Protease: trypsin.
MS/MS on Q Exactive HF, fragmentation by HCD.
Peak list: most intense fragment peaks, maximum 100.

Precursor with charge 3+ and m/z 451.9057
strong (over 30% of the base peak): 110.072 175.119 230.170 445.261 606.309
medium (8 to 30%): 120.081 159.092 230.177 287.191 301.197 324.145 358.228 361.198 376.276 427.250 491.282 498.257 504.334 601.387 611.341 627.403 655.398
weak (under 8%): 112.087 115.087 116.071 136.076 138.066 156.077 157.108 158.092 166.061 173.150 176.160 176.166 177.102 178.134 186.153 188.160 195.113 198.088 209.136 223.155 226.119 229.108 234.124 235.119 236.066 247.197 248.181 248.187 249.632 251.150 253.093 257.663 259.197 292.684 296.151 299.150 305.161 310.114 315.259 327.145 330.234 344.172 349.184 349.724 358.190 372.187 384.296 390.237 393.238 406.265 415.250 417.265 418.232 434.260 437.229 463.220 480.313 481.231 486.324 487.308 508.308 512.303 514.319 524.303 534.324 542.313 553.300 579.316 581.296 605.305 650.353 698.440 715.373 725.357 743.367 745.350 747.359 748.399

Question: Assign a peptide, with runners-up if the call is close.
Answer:
  (tmt)-GFGDHIHWR (99%)

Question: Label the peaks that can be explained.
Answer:
* 175.119 = y1
* 361.198 = y2
* 498.257 = y3
* 249.632 = y3 2+
* 611.341 = y4
* 748.399 = y5
* 287.191 = b1
* 434.260 = b2
* 491.282 = b3
* 606.309 = b4
* 743.367 = b5
* 372.187 = b5 2+
* 157.108 = y1-H2O
* 158.092 = y1-NH3
* 344.172 = y2-NH3
* 481.231 = y3-NH3
* 725.357 = b5-H2O
* 581.296 = b8-H2O 2+
* 259.197 = a1
* 406.265 = a2
* 715.373 = a5
* 223.155 = int HI-CO
* 251.150 = int HI
* 253.093 = int DH
* 296.151 = int HW-CO
* 310.114 = int GDH
* 324.145 = int HW
* 437.229 = int IHW
* 110.072 = immonium H
* 112.087 = immonium R-NH3
* 120.081 = immonium F
* 159.092 = immonium W
* 230.170 = tag ion

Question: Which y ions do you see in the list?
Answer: y1, y2, y3, y4 and y5.

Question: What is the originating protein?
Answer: Thioredoxin domain-containing protein 12 (TXNDC12, O95881), residues 33 to 41.

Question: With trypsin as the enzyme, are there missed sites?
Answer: The peptide contains none.